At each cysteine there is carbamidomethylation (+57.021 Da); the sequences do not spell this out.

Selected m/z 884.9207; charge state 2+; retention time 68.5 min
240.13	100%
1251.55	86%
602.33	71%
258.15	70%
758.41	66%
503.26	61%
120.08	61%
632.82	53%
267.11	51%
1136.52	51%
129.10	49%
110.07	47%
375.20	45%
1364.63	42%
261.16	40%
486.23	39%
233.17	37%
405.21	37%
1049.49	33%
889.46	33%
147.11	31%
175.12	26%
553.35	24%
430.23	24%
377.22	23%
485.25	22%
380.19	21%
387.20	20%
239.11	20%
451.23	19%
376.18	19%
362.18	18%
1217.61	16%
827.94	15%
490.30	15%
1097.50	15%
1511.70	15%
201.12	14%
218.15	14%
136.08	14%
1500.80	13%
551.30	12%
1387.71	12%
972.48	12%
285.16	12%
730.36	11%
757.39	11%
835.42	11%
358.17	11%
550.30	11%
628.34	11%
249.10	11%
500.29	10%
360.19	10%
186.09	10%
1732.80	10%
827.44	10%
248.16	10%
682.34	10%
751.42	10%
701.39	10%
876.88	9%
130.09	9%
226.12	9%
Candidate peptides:
1. GSIFLDSCMGVVQNNK [very high]
Molecular formula: C74H121N21O25S2
Calculated monoisotopic mass: 1767.8284 Da
Precursor mass error: -0.9 ppm
Explained intensity: 62%
From protein: Dedicator of cytokinesis protein 9 (DOCK9, Q9BZ29)
Order taken from the database: G1-I3
Interpreted peaks: 120.08 immonium F, 129.10 y1-18, 130.09 y1-17, 147.11 y1, 201.12 internal-SI, 240.13 b3-18, 258.15 b3, 261.16 y2, 358.17 y3-17, 375.20 y3, 376.18 internal-FLD, 377.22 a4, 387.20 b4-18, 405.21 b4, 485.25 y4-18, 486.23 y4-17, 500.29 b5-18, 503.26 y4, 602.33 y5, 701.39 y6, 758.41 y7, 889.46 y8, 1049.49 y9, 1136.52 y10, 1251.55 y11, 1364.63 y12, 1511.70 y13

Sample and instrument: The sample is from Homo sapiens. The sample: material: bladder tissue; method: LC-MS/MS, Q Exactive HF. Enzyme: trypsin. The fragments were produced by HCD.